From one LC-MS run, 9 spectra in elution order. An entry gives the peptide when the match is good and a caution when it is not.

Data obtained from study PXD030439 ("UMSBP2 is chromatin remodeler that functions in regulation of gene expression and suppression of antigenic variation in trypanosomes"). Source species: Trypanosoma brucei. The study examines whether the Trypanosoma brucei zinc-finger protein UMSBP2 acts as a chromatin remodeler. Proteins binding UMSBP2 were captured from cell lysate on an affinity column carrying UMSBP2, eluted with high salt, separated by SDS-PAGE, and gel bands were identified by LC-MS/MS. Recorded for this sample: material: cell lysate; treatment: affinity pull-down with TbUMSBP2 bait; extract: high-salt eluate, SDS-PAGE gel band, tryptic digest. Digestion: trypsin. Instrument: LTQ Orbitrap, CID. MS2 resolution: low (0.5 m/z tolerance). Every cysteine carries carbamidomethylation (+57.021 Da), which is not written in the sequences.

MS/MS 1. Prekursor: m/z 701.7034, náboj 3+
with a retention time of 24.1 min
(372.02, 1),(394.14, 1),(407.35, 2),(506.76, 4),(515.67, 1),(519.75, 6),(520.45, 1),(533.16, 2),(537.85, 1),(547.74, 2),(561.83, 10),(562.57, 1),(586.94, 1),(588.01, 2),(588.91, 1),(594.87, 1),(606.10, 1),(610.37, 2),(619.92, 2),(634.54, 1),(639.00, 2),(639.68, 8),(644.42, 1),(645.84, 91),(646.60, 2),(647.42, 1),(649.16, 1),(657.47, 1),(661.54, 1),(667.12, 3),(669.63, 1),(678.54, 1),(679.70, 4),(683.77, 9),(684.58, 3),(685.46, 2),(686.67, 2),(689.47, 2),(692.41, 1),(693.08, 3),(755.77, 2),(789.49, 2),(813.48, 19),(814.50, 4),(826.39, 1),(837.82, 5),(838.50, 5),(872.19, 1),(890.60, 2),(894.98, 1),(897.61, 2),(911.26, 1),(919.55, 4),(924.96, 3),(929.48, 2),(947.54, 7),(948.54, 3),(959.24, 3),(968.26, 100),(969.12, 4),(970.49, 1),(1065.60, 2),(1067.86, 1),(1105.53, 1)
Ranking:
#1 PAPYTRPPANPQPPEETLK | probable
PTMs: none; Monoisotopic mass: 2102.0797 Da; Intensity explained: 61%; Source protein: RNA-binding protein, putative (Tb10.61.3200, Q388M7); Protein positions: 218-236; Organism: Trypanosoma brucei
Annotated peaks:
407.35  y7++
645.84  b12++ or y17+++
813.48  y7
814.50  y7 M+1
919.55  y16++
968.26  y17++

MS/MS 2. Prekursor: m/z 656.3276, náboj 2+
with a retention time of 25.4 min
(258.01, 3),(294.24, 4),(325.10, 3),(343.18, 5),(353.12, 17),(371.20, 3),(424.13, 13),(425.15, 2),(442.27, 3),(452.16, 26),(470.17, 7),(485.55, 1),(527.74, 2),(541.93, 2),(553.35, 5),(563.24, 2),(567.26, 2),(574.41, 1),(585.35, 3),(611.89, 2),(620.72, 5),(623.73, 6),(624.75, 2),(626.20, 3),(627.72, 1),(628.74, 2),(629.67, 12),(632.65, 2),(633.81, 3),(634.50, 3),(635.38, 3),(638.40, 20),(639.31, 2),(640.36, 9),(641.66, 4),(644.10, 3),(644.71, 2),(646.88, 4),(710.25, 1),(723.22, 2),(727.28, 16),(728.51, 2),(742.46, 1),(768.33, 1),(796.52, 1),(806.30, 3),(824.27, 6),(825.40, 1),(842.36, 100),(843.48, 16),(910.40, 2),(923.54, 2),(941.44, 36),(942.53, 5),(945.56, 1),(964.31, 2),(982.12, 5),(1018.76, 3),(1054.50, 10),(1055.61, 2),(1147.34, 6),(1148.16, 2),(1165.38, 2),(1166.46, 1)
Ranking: unknown

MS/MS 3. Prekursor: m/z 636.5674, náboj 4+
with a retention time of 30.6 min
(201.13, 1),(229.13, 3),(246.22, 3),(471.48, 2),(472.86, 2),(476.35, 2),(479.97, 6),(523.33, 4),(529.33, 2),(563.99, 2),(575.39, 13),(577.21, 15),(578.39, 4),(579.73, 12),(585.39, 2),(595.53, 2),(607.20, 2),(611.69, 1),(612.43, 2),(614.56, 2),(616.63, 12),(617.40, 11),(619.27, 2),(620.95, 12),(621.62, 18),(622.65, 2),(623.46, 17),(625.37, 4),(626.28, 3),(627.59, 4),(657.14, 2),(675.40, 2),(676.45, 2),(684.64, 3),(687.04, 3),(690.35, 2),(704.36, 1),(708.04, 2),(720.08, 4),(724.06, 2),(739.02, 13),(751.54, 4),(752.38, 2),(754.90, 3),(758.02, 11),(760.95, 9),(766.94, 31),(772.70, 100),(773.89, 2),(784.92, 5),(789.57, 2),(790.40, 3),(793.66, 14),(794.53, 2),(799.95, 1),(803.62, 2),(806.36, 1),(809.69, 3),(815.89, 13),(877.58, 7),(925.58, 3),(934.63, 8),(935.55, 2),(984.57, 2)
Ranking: none found

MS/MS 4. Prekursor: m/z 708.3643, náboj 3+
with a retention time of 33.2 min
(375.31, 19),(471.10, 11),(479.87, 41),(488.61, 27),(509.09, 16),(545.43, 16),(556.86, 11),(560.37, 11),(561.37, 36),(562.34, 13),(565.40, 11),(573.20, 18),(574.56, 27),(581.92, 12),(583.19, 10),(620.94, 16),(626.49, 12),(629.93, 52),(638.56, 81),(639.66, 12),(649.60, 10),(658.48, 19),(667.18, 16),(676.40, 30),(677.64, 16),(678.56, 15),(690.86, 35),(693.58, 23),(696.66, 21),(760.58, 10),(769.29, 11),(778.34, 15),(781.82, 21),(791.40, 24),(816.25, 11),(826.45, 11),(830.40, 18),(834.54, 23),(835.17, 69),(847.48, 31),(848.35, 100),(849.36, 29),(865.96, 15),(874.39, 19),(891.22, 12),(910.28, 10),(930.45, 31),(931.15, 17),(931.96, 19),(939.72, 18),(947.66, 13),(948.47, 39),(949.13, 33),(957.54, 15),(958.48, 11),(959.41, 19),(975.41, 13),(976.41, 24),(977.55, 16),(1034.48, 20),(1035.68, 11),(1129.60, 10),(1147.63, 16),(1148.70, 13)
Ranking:
#1 LNNILEHISIQGN[Deamidated]DGETVR | confident
PTMs: deamidation on N13; Monoisotopic mass: 2122.0655 Da; Intensity explained: 46%; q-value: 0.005
Annotated peaks:
375.31  y3
545.43  y10++
561.37  y5
562.34  y5 M+1
565.40  b10-H2O++
574.56  b10++
638.56  b11++
667.18  b12++
676.40  y6
778.34  y14++
791.40  y7
830.40  y8-H2O
834.54  b7
835.17  y15++
848.35  y8
849.36  y8 M+1
947.66  b8
948.47  y17++
976.41  y9
977.55  y9 M+1
1147.63  b10
1148.70  b10 M+1

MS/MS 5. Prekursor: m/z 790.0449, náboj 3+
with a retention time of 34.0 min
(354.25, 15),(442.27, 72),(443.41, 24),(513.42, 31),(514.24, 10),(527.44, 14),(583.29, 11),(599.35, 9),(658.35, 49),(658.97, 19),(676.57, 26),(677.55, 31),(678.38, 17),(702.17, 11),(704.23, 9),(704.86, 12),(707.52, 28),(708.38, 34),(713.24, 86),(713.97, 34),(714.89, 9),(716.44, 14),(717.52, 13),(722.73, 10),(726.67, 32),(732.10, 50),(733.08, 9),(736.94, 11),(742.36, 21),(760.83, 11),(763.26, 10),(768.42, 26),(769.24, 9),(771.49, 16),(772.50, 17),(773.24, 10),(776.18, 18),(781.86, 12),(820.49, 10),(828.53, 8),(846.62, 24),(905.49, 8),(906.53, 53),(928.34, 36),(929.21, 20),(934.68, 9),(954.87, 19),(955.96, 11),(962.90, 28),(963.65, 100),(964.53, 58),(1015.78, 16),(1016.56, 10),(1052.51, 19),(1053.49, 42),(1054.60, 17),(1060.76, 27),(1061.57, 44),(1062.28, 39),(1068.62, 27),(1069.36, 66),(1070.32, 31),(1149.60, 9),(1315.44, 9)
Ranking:
#1 M[Oxidation]VPQKPMCVEVFN[Deamidated]DYAPLGR | possible
#2 MVPQKPM[Oxidation]CVEVFN[Deamidated]DYAPLGR | unlikely
Annotated peaks under the best match:
442.27  y4
443.41  y4 M+1
513.42  y5
514.24  y5 M+1
527.44  y9++
583.29  b5-NH3
658.35  b11++ or y6-H2O
676.57  y6
708.38  y18+++
732.10  b12++
828.53  b7
906.53  y8
928.34  b15++
1053.49  y9
1054.60  y9 M+1
1061.57  y18++
1069.36  b18++

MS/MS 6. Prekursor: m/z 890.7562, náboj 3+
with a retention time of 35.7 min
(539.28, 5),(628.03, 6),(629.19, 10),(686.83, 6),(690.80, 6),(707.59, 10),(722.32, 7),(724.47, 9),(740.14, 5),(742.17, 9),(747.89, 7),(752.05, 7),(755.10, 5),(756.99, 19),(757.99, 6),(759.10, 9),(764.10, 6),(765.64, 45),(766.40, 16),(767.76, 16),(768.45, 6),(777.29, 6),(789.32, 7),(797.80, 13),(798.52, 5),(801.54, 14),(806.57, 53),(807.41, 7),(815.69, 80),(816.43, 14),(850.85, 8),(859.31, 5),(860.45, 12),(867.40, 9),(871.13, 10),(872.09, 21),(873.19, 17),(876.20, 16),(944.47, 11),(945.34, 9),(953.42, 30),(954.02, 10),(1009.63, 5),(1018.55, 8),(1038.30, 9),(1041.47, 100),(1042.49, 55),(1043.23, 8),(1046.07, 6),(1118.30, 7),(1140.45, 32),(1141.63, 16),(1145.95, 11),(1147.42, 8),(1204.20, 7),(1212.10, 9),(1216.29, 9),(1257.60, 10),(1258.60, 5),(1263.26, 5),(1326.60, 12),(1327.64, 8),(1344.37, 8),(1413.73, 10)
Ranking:
#1 AYHEQLSVSEISN[Deamidated]AVFEPASMMTK | probable
PTMs: deamidation on N13; Monoisotopic mass: 2669.2353 Da; Intensity explained: 60%; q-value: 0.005; Source protein: Tubulin alpha chain (TB927.1.2340, Q4GYY5); Protein positions: 281-304; Organism: Trypanosoma brucei
Annotated peaks:
629.19  b5
707.59  y13++
756.99  b14-H2O++
764.10  y14++
765.64  b14++
806.57  b15-H2O++
815.69  b15++
867.40  y23+++
872.09  y16++
944.47  b17-H2O++
953.42  b17++
1041.47  y9
1042.49  y9 M+1
1140.45  y10
1141.63  y10 M+1
1212.10  b22++
1257.60  b11
1258.60  b11 M+1
1326.60  y12
1327.64  y12 M+1
1413.73  y13

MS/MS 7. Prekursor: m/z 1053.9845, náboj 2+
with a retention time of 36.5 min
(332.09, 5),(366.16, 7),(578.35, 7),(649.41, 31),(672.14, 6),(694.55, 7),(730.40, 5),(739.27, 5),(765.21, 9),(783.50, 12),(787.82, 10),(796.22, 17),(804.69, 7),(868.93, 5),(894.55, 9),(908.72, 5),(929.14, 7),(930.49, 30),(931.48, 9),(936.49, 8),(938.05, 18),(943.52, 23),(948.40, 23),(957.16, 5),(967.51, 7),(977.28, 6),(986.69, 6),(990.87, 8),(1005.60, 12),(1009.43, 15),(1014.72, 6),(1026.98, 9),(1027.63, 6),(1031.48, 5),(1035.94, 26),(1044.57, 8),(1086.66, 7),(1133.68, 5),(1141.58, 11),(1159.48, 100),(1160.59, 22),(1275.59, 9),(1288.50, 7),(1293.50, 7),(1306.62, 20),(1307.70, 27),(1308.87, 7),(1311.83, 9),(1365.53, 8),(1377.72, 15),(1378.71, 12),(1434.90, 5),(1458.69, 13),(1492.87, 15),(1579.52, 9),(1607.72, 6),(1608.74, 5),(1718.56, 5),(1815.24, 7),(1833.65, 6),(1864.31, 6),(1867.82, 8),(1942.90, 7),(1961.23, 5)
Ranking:
#1 TIGVEDDAFN[Deamidated]TFFSETGAGK | confident
PTMs: deamidation on N10; Monoisotopic mass: 2105.9429 Da; Intensity explained: 57%; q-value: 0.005; Source protein: Tubulin alpha chain (TB927.1.2340, Q4GYY5); Protein positions: 41-60; Organism: Trypanosoma brucei
Annotated peaks:
332.09  y4
649.41  y7
730.40  b7
783.50  b8-H2O
804.69  y15++
868.93  y16++
930.49  b9-H2O
931.48  b9-H2O M+1
938.05  y18-H2O++
943.52  y9
948.40  b9
1027.63  y10-NH3
1044.57  y10
1141.58  y11-H2O
1159.48  y11
1160.59  y11 M+1
1288.50  y12-H2O
1293.50  b12-H2O
1306.62  y12
1377.72  y13
1378.71  y13 M+1
1458.69  b13
1492.87  y14
1607.72  y15
1608.74  y15 M+1
1942.90  b19-H2O

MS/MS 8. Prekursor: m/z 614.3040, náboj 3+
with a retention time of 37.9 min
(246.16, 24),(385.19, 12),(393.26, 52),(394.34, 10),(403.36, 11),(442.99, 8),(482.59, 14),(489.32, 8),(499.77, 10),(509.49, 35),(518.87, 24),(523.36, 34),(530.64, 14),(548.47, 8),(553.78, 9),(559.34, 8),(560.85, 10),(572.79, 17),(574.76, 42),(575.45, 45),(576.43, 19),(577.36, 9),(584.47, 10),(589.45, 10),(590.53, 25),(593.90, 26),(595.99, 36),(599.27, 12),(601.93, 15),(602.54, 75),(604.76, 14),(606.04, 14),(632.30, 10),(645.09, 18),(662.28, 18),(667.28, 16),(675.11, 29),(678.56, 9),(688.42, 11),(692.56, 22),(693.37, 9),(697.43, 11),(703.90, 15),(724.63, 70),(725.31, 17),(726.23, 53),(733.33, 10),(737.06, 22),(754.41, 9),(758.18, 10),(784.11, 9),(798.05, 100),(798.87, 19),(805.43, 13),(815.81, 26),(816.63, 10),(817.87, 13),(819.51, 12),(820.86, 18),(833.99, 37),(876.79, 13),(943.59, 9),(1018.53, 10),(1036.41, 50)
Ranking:
#1 AVCM[Oxidation]IAN[Deamidated]STAIAEVFAR | probable
PTMs: oxidation on M4 and deamidation on N7; Monoisotopic mass: 1839.8859 Da; Intensity explained: 30%; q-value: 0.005; Source protein: Tubulin alpha chain (TB927.1.2340, Q4GYY5); Protein positions: 374-390; Organism: Trypanosoma brucei
Annotated peaks:
246.16  y2
393.26  y3
394.34  y3 M+1
403.36  y7++
489.32  y9++
518.87  b10++
575.45  b11++
590.53  y11++
601.93  b12-H2O++
662.28  b6
724.63  b14++
805.43  y7
833.99  b16++
1036.41  b10

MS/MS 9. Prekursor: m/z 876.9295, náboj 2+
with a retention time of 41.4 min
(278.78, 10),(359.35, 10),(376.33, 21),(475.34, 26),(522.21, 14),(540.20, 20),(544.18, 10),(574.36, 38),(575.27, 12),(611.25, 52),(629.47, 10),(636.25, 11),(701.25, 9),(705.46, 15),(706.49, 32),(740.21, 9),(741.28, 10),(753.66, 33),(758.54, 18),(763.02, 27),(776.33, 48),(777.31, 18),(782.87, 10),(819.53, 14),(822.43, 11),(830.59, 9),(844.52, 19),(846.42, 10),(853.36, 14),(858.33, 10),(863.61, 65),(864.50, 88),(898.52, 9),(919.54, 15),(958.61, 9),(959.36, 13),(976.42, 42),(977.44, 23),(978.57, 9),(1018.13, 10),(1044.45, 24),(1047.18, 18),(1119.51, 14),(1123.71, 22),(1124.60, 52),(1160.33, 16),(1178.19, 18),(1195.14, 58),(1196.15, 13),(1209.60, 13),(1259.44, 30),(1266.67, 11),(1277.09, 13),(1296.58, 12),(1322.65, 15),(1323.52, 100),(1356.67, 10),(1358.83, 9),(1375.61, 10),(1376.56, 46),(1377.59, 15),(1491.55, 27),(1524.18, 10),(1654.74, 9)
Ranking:
#1 DGSGIGAAFISAMVVN[Deamidated]DK | likely
Annotated peaks:
540.20  b7-H2O
611.25  b8-H2O
629.47  b8
706.49  y6
776.33  b9
819.53  y17++
846.42  y8-H2O
864.50  y8
959.36  y9-H2O or b11-NH3
976.42  b11
1124.60  y10
1259.44  b14-H2O
1266.67  y12
1323.52  y13
1376.56  b15
1377.59  b15 M+1
1491.55  b16